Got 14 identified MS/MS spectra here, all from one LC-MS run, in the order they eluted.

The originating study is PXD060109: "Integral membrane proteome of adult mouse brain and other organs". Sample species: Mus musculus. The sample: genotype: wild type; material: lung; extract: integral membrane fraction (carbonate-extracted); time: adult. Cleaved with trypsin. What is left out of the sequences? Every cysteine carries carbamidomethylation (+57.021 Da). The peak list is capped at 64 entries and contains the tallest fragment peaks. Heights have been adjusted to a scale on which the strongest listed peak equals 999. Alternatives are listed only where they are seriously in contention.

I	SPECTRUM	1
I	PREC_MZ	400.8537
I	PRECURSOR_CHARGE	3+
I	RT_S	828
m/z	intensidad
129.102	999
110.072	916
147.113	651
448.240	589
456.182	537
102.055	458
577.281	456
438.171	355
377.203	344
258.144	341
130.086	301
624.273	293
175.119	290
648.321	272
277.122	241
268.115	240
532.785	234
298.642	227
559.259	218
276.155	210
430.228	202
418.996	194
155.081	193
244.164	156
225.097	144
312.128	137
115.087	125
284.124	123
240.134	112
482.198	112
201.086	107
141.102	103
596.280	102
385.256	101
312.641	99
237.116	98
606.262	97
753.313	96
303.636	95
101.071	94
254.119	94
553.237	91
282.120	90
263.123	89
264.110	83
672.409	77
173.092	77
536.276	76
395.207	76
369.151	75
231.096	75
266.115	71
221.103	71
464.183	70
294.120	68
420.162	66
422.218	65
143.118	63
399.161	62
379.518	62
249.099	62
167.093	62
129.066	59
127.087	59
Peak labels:
mz,ion
147.113,y1
276.155,y2
377.203,y3
448.240,y4
577.281,y5
648.321,y6
312.128,b3
399.161,b4
456.182,b5
553.237,b6
277.122,b6++
624.273,b7
312.641,b7++
753.313,b8
129.102,y1-H2O
130.086,y1-NH3
258.144,y2-H2O
430.228,y4-H2O
294.120,b3-H2O
438.171,b5-H2O
268.115,b6-H2O++
606.262,b7-H2O
303.636,b7-H2O++
596.280,a7
127.087,internal GP-CO
155.081,internal GP
173.092,internal AT
201.086,internal AE
225.097,internal SH
231.096,internal TE
264.110,internal HSG-H2O
282.120,internal HSG
369.151,internal SHSG
102.055,immonium E
110.072,immonium H
Possible sequences:
1) SSHSGPAEATEK (prob. 99%)
Theoretical neutral mass: 1199.5418 Da; Intensity explained: 74%; Cleavages seen: 9 of 11; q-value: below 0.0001; Precursor neutral mass: 1199.539 Da

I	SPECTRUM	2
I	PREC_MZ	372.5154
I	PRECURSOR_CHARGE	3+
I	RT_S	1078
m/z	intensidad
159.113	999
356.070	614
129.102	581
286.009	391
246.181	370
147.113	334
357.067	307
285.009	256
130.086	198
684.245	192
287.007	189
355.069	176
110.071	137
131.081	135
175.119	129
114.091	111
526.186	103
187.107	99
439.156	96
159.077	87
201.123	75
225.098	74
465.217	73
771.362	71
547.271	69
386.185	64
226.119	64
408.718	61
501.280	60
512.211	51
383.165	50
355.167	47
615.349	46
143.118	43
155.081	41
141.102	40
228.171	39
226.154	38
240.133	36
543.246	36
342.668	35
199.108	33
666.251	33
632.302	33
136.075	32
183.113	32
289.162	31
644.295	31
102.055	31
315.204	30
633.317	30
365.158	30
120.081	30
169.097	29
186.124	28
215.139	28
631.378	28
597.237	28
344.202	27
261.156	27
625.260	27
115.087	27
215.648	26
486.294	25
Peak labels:
mz,ion
147.113,y1
246.181,y2
547.271,y5
342.668,y6++
771.362,y7
386.185,y7++
465.217,y9++
187.107,b2
129.102,y1-H2O
130.086,y1-NH3
228.171,y2-H2O
169.097,b2-H2O
159.113,a2
383.165,internal SASH
439.156,internal HEGD
102.055,immonium E
110.071,immonium H
Possible sequences:
1) SVSASHEGDVK (prob. 99%)
Theoretical neutral mass: 1114.5255 Da; Intensity explained: 45%; Cleavages seen: 6 of 10; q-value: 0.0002; Precursor neutral mass: 1114.524 Da

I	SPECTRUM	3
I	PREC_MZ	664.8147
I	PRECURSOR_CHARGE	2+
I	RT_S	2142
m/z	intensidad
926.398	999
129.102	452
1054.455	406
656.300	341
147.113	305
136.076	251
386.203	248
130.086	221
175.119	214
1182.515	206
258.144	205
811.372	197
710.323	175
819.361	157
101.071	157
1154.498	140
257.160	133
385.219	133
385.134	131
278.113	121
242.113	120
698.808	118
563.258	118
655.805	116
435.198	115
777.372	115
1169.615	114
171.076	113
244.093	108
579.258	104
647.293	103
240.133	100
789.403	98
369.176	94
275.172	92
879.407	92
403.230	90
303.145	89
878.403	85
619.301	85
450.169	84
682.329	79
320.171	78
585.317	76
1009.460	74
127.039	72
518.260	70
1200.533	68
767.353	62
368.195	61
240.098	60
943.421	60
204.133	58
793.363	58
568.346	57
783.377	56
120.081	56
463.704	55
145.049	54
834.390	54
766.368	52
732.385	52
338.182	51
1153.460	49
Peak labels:
mz,ion
147.113,y1
275.172,y2
403.230,y3
518.260,y4
619.301,y5
766.368,y6
1009.460,y8
320.171,b2
435.198,b3
563.258,b4
710.323,b5
811.372,b6
926.398,b7
463.704,b7++
1054.455,b8
1182.515,b9
129.102,y1-H2O
130.086,y1-NH3
257.160,y2-H2O
258.144,y2-NH3
385.219,y3-H2O
386.203,y3-NH3
303.145,b2-NH3
793.363,b6-H2O
682.329,a5
783.377,a6
655.805,p-H2O++
656.300,p-NH3++
244.093,internal DQ
101.071,immonium Q
120.081,immonium F
136.076,immonium Y
Possible sequences:
1) YRDQFTDQQK (prob. 99%)
Theoretical neutral mass: 1327.6157 Da; Intensity explained: 66%; Cleavages seen: 8 of 9; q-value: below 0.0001; Precursor neutral mass: 1327.615 Da

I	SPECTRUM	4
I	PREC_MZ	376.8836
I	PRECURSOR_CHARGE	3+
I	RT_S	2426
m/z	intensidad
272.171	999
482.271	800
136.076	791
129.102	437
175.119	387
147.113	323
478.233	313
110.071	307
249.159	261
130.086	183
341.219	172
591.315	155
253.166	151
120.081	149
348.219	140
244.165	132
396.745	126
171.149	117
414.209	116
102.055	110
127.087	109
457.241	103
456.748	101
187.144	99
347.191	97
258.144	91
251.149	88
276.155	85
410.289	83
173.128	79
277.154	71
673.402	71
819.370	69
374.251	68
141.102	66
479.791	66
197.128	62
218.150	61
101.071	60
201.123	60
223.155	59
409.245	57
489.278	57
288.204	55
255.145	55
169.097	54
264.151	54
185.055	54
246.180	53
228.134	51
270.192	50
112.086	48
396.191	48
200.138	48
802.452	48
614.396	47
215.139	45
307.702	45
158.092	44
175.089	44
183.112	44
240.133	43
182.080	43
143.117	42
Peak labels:
mz,ion
175.119,y1
374.251,y3
489.278,y4
673.402,y6
158.092,y1-NH3
456.748,y8-H2O++
457.241,y8-NH3++
171.149,a2
101.071,immonium Q
102.055,immonium E
112.086,immonium R-NH3
Possible sequences:
1) VVQEALDKAR (prob. 90%)
Theoretical neutral mass: 1127.6299 Da; Intensity explained: 13%; Cleavages seen: 4 of 9; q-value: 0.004; Precursor neutral mass: 1127.629 Da

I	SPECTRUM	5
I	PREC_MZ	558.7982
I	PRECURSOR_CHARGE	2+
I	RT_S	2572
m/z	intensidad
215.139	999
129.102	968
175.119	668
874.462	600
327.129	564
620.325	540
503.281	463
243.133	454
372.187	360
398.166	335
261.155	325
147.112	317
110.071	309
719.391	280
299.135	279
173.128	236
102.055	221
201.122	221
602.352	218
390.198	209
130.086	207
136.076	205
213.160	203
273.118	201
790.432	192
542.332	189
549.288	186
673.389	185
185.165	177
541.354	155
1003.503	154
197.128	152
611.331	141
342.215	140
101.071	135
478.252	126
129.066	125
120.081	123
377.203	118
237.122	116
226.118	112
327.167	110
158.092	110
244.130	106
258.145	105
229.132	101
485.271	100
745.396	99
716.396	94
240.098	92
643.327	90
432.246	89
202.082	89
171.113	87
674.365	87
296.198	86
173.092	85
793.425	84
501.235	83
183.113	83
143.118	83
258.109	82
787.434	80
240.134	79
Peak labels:
mz,ion
147.112,y1
261.155,y2
390.198,y3
503.281,y4
602.352,y5
673.389,y6
787.434,y7
874.462,y8
1003.503,y9
243.133,b2
129.102,y1-H2O
130.086,y1-NH3
244.130,y2-NH3
372.187,y3-H2O
485.271,y4-H2O
215.139,a2
273.118,internal SNA
102.055,immonium E
Possible sequences:
1) LESNAVIENK (prob. 99%)
Theoretical neutral mass: 1115.5823 Da; Intensity explained: 44%; Cleavages seen: 9 of 9; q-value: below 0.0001; Precursor neutral mass: 1115.582 Da

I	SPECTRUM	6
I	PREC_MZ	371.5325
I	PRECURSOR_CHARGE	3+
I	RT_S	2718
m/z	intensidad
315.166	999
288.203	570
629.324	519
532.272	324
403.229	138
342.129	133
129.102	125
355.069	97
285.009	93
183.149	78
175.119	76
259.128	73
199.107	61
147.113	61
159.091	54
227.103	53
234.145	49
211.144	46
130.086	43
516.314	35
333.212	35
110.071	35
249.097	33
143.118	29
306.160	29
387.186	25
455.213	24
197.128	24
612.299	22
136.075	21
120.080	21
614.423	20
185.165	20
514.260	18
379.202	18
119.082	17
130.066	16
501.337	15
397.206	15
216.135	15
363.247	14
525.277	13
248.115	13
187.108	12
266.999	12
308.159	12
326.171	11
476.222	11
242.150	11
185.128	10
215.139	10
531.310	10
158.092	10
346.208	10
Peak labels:
mz,ion
147.113,y1
234.145,y2
333.212,y3
379.202,b3
129.102,y1-H2O
130.086,y1-NH3
216.135,y2-H2O
248.115,b2-H2O
249.097,b2-NH3
476.222,b4-NH3
110.071,immonium H
159.091,immonium W
Possible sequences:
1) QHINTWVSK (prob. 90%)
Theoretical neutral mass: 1111.5774 Da; Intensity explained: 12%; Cleavages seen: 4 of 8; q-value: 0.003; Precursor neutral mass: 1111.576 Da

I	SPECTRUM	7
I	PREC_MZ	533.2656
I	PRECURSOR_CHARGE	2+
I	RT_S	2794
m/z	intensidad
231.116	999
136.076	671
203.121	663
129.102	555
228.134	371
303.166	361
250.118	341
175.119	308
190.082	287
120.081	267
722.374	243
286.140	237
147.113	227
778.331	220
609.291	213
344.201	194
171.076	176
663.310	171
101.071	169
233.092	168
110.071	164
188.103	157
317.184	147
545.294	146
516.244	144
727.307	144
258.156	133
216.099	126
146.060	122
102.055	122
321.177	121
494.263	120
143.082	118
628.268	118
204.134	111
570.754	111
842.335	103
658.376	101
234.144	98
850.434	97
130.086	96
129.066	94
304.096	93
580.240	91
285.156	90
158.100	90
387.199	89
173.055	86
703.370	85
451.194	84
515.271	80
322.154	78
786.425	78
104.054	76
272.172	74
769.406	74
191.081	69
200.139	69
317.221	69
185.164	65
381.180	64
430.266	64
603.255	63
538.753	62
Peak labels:
mz,ion
147.113,y1
234.144,y2
381.180,y3
494.263,y4
609.291,y5
722.374,y6
850.434,y7
216.099,b2
129.102,y1-H2O
130.086,y1-NH3
317.184,y3-CH4SO
430.266,y4-CH4SO
545.294,y5-CH4SO
658.376,y6-CH4SO
188.103,a2
101.071,immonium Q
104.054,immonium M
Possible sequences:
1) NTQLDLM[Oxidation]SK (prob. 90%)
Theoretical neutral mass: 1064.5172 Da; Intensity explained: 24%; Cleavages seen: 7 of 8; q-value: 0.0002; Precursor neutral mass: 1064.517 Da

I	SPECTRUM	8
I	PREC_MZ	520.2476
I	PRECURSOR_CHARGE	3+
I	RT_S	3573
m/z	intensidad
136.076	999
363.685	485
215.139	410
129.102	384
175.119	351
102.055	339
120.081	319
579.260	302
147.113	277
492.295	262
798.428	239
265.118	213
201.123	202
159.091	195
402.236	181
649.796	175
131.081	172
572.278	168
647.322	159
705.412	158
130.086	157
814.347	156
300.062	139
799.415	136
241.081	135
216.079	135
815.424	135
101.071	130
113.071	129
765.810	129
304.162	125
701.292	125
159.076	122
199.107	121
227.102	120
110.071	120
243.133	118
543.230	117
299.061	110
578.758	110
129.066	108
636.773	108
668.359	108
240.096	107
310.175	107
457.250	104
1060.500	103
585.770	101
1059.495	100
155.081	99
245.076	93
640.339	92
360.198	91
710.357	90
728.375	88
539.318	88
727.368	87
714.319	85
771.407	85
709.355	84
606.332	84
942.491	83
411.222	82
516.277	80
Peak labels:
mz,ion
147.113,y1
310.175,y2
411.222,y3
539.318,y4
668.359,y5
815.424,y6
1059.495,y8
243.133,b2
129.102,y1-H2O
130.086,y1-NH3
585.770,y9-NH3++
649.796,y10-H2O++
714.319,y11-H2O++
215.139,a2
101.071,immonium Q
102.055,immonium E
120.081,immonium F
136.076,immonium Y
1060.500,y8 13C
Possible sequences:
1) LEEQDEFEKTYK (prob. 99%)
Theoretical neutral mass: 1557.7199 Da; Intensity explained: 39%; Cleavages seen: 8 of 11; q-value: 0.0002; Precursor neutral mass: 1557.721 Da
Likely co-fragmented peptide: RPISADSAIMNPASK (3+), giving y4 402.236, y5 516.277, b6 640.339, b7 727.368

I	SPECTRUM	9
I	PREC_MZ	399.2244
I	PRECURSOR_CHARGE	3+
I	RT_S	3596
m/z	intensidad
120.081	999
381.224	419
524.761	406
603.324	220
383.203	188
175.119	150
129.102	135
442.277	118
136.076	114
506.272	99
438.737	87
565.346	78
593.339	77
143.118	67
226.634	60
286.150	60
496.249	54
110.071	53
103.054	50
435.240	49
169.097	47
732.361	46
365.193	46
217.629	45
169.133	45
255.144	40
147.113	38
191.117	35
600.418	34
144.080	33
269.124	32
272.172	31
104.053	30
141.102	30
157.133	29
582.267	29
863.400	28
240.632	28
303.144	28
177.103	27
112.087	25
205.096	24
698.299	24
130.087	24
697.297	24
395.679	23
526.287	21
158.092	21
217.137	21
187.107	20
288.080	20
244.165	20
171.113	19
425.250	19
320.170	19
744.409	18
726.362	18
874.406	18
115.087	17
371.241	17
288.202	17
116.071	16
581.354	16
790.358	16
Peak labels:
mz,ion
175.119,y1
272.172,y2
506.272,y4
603.324,y5
286.150,b2
383.203,b3
240.632,b4++
593.339,b5
158.092,y1-NH3
255.144,y2-NH3
269.124,b2-NH3
365.193,b3-H2O
744.409,b7-NH3
565.346,a5
112.087,immonium R-NH3
136.076,immonium Y
Possible sequences:
1) ERPPLPAYPR (prob. 99%)
Theoretical neutral mass: 1194.6509 Da; Intensity explained: 26%; Cleavages seen: 7 of 9; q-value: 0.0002; Precursor neutral mass: 1194.651 Da

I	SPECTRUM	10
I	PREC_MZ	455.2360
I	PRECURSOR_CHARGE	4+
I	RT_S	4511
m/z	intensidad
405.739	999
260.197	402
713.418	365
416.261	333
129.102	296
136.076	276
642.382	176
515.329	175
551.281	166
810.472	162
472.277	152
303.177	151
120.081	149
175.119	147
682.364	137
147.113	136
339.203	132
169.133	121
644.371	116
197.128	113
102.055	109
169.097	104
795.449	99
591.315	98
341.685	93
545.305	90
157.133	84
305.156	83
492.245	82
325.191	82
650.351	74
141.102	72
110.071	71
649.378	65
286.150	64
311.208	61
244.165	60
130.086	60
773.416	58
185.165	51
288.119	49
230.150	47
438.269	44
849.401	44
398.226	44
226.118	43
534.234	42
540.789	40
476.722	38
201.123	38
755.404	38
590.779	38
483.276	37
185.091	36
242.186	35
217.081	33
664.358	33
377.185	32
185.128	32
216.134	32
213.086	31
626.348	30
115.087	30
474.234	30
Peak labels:
mz,ion
175.119,y1
303.177,y2
416.261,y3
545.305,y4
682.364,y5
341.685,y5++
795.449,y6
398.226,y6++
483.276,y8++
540.789,y9++
591.315,y10++
230.150,b2
377.185,b3
474.234,b4
286.150,y2-NH3
664.358,y5-H2O
288.119,internal TDA
102.055,immonium E
110.071,immonium H
136.076,immonium Y
Possible sequences:
1) TKM[Oxidation]PYTDAVIHEIQR (prob. 99%)
Theoretical neutral mass: 1816.9142 Da; Intensity explained: 28%; Cleavages seen: 12 of 14; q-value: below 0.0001; Precursor neutral mass: 1816.915 Da
Likely co-fragmented peptide: VPAGLPDLK (2+), giving y1 147.113, b2 197.128, y2 260.197, b5 438.269, y4 472.277, y6 642.382, b7 650.351, y7 713.418, y8 810.472

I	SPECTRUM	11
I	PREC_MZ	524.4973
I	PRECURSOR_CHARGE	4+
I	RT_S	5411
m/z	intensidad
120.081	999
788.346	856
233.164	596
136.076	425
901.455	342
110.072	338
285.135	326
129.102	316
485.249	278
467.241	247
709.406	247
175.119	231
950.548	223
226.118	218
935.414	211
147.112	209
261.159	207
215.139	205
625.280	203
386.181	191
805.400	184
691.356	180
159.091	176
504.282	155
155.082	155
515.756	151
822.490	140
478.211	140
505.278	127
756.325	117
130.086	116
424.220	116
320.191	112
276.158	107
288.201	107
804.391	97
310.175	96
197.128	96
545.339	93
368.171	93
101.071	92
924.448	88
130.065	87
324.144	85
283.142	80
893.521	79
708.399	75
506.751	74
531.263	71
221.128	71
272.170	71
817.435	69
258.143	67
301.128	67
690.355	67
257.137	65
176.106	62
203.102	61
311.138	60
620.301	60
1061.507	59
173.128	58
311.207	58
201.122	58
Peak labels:
mz,ion
147.112,y1
310.175,y2
424.220,y3
924.448,y7
1061.507,y8
531.263,y8++
756.325,y12++
285.135,b2
386.181,b3
485.249,b4
129.102,y1-H2O
130.086,y1-NH3
505.278,y4-H2O
620.301,y5-NH3
368.171,b3-H2O
467.241,b4-H2O
257.137,a2
110.072,immonium H
120.081,immonium F
136.076,immonium Y
159.091,immonium W
Possible sequences:
1) HFTVVGDDYHTWNVNYK (prob. 99%)
Theoretical neutral mass: 2093.9595 Da; Intensity explained: 41%; Cleavages seen: 9 of 16; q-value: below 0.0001; Precursor neutral mass: 2093.960 Da

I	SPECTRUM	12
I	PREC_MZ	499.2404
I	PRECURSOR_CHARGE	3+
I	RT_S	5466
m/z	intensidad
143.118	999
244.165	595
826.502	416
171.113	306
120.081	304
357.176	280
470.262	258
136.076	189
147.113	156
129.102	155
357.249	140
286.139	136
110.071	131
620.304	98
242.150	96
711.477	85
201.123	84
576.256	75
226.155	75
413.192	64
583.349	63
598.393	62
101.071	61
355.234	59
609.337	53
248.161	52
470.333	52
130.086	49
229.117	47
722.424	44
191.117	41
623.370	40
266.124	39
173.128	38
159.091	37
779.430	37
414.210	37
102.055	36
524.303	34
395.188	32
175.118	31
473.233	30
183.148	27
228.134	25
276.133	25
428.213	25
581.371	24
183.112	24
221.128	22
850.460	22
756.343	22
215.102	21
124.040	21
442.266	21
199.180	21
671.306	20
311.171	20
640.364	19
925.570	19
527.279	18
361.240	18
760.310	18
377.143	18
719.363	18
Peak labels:
mz,ion
147.113,y1
244.165,y2
473.233,y4
620.304,y5
719.363,y6
228.134,b2
129.102,y1-H2O
130.086,y1-NH3
226.155,y2-H2O
311.171,b3-H2O
760.310,b7-NH3
377.143,internal FND
102.055,immonium E
120.081,immonium F
Possible sequences:
1) LNTFGDEVFNDPK (prob. 99%)
Theoretical neutral mass: 1494.6991 Da; Intensity explained: 26%; Cleavages seen: 6 of 12; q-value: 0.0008; Precursor neutral mass: 1494.699 Da
Likely co-fragmented peptide: AVDLQILPK (2+), giving b2 171.113, b3 286.139, y3 357.249, y4 470.333, b5 527.279, y5 598.393, b6 640.364, y6 711.477, y7 826.502, y8 925.570

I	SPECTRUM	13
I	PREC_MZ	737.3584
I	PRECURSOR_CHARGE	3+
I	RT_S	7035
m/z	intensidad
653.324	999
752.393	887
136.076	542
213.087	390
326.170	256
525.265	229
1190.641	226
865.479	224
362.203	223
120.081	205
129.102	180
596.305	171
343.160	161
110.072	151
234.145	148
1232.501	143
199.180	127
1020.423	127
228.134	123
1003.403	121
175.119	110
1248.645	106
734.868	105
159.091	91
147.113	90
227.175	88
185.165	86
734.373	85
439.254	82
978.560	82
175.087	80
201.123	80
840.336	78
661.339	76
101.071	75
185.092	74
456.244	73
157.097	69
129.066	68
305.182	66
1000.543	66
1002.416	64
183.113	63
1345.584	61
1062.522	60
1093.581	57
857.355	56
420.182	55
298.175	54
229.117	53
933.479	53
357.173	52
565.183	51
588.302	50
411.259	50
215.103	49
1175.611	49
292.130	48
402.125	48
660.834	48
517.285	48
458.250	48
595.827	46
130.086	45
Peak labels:
mz,ion
147.113,y1
234.145,y2
305.182,y3
362.203,y4
525.265,y5
596.305,y6
653.324,y7
752.393,y8
865.479,y9
978.560,y10
1093.581,y11
1190.641,y12
595.827,y12++
129.066,b2
228.134,b3
343.160,b4
456.244,b5
857.355,b9
1020.423,b10
1232.501,b12
1345.584,b13
129.102,y1-H2O
130.086,y1-NH3
840.336,b9-NH3
1002.416,b10-H2O
1003.403,b10-NH3
101.071,a2
157.097,internal VG
185.092,internal PD-CO
199.180,internal LI-CO
201.123,internal DI-CO
213.087,internal PD
215.103,internal VD
227.175,internal LI
229.117,internal DI
292.130,internal GAY
326.170,internal PDL
402.125,internal DDNG
439.254,internal PDLI
136.076,immonium Y
Possible sequences:
1) GAVDIDDNGYPDLIVGAYGASK (prob. 99%)
Theoretical neutral mass: 2209.0539 Da; Intensity explained: 79%; Cleavages seen: 17 of 21; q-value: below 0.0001; Precursor neutral mass: 2209.053 Da

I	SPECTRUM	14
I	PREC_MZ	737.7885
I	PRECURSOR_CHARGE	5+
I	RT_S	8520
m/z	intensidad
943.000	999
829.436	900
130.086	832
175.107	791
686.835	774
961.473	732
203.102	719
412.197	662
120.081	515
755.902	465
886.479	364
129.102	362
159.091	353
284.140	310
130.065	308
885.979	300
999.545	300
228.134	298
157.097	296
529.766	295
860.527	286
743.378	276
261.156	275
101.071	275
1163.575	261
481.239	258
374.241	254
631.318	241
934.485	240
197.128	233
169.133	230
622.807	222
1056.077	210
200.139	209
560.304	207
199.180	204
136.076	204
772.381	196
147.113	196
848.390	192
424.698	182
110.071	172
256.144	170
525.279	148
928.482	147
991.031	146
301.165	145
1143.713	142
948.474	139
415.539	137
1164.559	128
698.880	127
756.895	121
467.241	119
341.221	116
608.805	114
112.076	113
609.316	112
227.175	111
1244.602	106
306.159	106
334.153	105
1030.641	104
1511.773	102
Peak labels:
mz,ion
147.113,y1
261.156,y2
374.241,y3
560.304,y5
772.381,y7
928.482,y8
698.880,y12++
755.902,y13++
829.436,y14++
885.979,y15++
943.000,y16++
999.545,y17++
1056.077,y18++
203.102,b2
1163.575,b11
129.102,y1-H2O
130.086,y1-NH3
934.485,y16-NH3++
991.031,y17-NH3++
175.107,a2
169.133,internal PV-CO
197.128,internal PV
199.180,internal LL-CO
200.139,internal LN-CO
227.175,internal LL
228.134,internal LN
256.144,internal PW-CO
284.140,internal PW
412.197,internal PWQ
525.279,internal LPWQ
101.071,immonium Q
110.071,immonium H
120.081,immonium F
159.091,immonium W
886.479,y15++ 13C
Possible sequences:
1) TTPVIDGHNDLPWQLLNLFNNQLLRPDADLNK (prob. 90%)
Theoretical neutral mass: 3683.9060 Da; Intensity explained: 66%; Cleavages seen: 15 of 31; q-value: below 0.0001; Precursor neutral mass: 3683.906 Da